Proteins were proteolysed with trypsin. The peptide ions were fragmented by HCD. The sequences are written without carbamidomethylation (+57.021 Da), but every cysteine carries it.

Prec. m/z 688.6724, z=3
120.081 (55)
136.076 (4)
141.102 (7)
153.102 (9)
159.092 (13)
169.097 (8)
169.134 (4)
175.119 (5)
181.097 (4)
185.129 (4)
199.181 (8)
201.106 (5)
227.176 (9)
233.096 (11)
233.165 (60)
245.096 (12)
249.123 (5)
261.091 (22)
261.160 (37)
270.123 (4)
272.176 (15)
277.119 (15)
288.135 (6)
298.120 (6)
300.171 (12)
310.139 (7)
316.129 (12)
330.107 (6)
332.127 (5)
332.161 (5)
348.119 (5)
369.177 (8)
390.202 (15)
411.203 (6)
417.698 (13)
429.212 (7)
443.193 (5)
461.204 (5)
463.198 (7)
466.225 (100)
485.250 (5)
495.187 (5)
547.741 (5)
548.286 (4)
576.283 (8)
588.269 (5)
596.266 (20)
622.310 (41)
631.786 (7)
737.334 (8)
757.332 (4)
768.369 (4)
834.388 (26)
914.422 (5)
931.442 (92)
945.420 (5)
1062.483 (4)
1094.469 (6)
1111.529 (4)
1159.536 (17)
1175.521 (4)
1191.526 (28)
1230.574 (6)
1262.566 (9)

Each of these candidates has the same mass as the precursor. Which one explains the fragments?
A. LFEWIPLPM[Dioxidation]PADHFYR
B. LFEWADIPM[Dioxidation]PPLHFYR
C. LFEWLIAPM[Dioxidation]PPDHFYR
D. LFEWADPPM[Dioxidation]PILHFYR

Best fit: C

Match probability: 90%
Fragment ions: 120.08 is imm. F; 136.08 is imm. Y; 141.10 is internal-AP-CO; 159.09 is imm. W; 169.10 is internal-AP; 175.12 is y1; 185.13 is internal-IA; 199.18 is internal-LI-CO; 227.18 is internal-LI; 233.10 is internal-PM[Dioxidation]-CO; 233.17 is a2; 249.12 is internal-FE-CO; 261.09 is internal-PM[Dioxidation]; 261.16 is b2; 272.18 is internal-WL-CO; 277.12 is internal-FE; 288.14 is internal-EW-CO; 298.12 is internal-EW-H2O; 300.17 is internal-WL; 310.14 is internal-PPD; 316.13 is internal-EW; 332.13 is internal-APM[Dioxidation]; 390.20 is b3; 411.20 is internal-EWL-H2O; 417.70 is y6++; 429.21 is internal-EWL; 463.20 is internal-FEW; 466.23 is y7++; 485.25 is y3; 547.74 is y8++; 548.29 is a4; 576.28 is b4; 596.27 is y9++; 622.31 is y4; 631.79 is y10++; 737.33 is y5; 757.33 is internal-PPDHFY; 834.39 is y6; 914.42 is y7-NH3; 931.44 is y7; 1094.47 is y8; 1191.53 is y9; 1262.57 is y10